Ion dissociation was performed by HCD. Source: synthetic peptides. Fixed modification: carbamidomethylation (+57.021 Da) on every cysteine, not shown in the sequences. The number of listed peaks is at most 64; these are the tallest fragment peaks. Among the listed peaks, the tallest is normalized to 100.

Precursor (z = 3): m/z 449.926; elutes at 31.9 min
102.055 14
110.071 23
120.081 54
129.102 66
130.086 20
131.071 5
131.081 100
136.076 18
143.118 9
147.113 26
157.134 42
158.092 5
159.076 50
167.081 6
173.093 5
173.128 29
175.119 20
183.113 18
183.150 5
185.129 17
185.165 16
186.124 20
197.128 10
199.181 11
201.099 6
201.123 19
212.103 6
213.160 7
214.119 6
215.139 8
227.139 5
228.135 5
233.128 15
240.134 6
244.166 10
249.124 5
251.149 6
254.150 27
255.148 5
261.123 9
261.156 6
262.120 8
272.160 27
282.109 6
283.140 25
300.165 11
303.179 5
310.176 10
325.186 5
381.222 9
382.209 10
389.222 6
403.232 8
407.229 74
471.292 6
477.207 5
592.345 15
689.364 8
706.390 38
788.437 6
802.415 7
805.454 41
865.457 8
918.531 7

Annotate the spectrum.
147.113 y1+, 310.176 y2+, 407.229 y3+, 592.345 y5+, 706.390 y6+, 805.454 y7+, 403.232 y7++, 159.076 b2+, 272.160 b3+, 129.102 y1-H2O+, 130.086 y1-NH3+, 689.364 y6-NH3+, 788.437 y7-NH3+, 254.150 b3-H2O+, 131.081 a2+, 244.166 a3+, 157.134 internal AL-CO, 173.128 internal LS-CO, 183.113 internal LS-H2O, 185.129 internal AL, 185.165 internal IV-CO, 186.124 internal GK, 201.123 internal LS, 213.160 internal IV, 214.119 internal VN, 233.128 internal PY-CO, 261.123 internal PY, 300.165 internal NGK, 136.076 Imm-Y

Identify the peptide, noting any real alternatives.
  SALSAIVNGKPYK (99%)